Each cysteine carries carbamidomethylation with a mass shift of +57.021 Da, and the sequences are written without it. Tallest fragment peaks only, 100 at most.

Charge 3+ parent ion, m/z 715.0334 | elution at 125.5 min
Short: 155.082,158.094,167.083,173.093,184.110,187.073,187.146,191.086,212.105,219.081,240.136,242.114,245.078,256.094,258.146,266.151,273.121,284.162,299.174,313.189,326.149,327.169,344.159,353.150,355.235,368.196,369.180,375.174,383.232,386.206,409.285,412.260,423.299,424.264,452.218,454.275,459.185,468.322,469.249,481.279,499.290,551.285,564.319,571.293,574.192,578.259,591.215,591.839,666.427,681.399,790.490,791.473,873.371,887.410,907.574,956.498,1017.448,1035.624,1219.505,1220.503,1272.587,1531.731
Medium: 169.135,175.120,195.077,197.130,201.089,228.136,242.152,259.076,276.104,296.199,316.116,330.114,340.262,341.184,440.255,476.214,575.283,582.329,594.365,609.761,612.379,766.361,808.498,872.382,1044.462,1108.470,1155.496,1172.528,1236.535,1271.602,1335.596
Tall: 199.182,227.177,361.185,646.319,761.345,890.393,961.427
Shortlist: {"IILQGSPVVQM(+15.99)AEDAVDGER": "99%"}
Molecular formula: C90H151N25O33S
Intensity explained: 82%
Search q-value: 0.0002
Precursor neutral mass: 2142.078 Da
Stretches of unproven order: G5-S6, P7-V8, G18-E19
Annotated peaks:
158.094,y1-NH3
169.135,PV-CO internal
173.093,AE-CO internal
175.120,y1
187.073,DA internal
191.086,M(+15.99)A-CO internal
197.130,PV internal
199.182,a2
201.089,AE internal
219.081,M(+15.99)A internal
227.177,b2
228.136,VQ internal
242.114,GSP internal
242.152,LQ internal
245.078,ED internal
266.151,SPV-H2O internal
273.121,QGS internal
276.104,QM(+15.99) internal
284.162,SPV internal
296.199,PVV internal
299.174,LQG internal
316.116,AED internal
340.262,b3
341.184,GSPV internal
344.159,y3-NH3
355.235,ILQ internal
361.185,y3
375.174,VQM(+15.99) internal
383.232,SPVV internal
386.206,LQGS internal
412.260,ILQG internal
459.185,y4-NH3
468.322,b4
476.214,y4
571.293,PVVQM(+15.99) internal
575.283,y5
594.365,b6-H2O
609.761,y11-H2O^2+
612.379,b6
646.319,y6
761.345,y7
766.361,y14^2+
790.490,b8-H2O
791.473,b8-NH3
808.498,b8
872.382,y8-H2O
873.371,y8-NH3
890.393,y8
907.574,b9
961.427,y9
1035.624,b10
1044.462,y10-CH4SO
1108.470,y10
1172.528,y11-CH4SO
1219.505,y11-NH3
1220.503,y11-NH3 iso1
1236.535,y11
1271.602,y12-CH4SO
1335.596,y12
1531.731,y14

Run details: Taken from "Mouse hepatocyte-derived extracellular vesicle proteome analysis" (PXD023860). Species of origin: Mus musculus. The sample: strain: AML12; material: extracellular vesicles from hepatocyte conditioned medium; genotype: wild type; medium: serum-free medium; time: 48 h conditioning; extract: ultracentrifugation EV pellet. Proteolysis was carried out with trypsin. Instrument: Q Exactive.